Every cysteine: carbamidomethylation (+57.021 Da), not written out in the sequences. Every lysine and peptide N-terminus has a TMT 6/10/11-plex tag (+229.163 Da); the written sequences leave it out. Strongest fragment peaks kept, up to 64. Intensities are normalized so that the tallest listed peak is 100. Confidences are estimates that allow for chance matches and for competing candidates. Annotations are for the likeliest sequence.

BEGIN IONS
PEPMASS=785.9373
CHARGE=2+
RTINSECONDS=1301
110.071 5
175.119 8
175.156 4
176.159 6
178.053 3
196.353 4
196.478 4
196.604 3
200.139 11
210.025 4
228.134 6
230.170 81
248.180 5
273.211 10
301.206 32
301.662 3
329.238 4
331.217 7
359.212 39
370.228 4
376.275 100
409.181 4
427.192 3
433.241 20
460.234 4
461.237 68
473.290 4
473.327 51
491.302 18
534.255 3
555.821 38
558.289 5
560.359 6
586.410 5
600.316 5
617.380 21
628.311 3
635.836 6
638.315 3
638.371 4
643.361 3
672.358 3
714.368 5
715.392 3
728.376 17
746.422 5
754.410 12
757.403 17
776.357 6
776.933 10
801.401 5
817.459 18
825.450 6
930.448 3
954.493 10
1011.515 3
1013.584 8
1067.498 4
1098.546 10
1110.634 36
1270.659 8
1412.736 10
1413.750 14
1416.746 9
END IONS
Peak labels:
- y1, 376.275
- cleaved tag, 230.170
- b2, 461.237
- y2, 473.327
- y9++, 555.821
- y9, 1110.634
- b1, 301.206
- y4, 617.380
- a2, 433.241
- y6, 817.459
- b5, 754.410
- b9, 1098.546
- b7, 954.493
- a1, 273.211
- prec-H2O++, 776.933
- y10, 1270.659
- y8, 1013.584
- y3, 560.359
- y10++, 635.836
- b6, 825.450
- y5, 746.422
- b3, 558.289
- b8, 1011.515
Plausible peptides:
1. ACPPVAEGSPK (prob. 0.99)
Molecular formula: C63[13C]8H117N15[15N]2O20S
Calculated mass: 1569.8591 Da
Precursor error: +0.6 ppm
Order not shown by the fragments: P4-V5

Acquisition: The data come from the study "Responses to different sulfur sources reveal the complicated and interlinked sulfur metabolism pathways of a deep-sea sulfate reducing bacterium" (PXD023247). The sample was sourced from Oceanidesulfovibrio marinus. Sample details: run type: fraction series; strain: CS1; material: cells. Proteolytic enzyme: trypsin. MS2 spectra: HCD, acquired on Q Exactive Plus.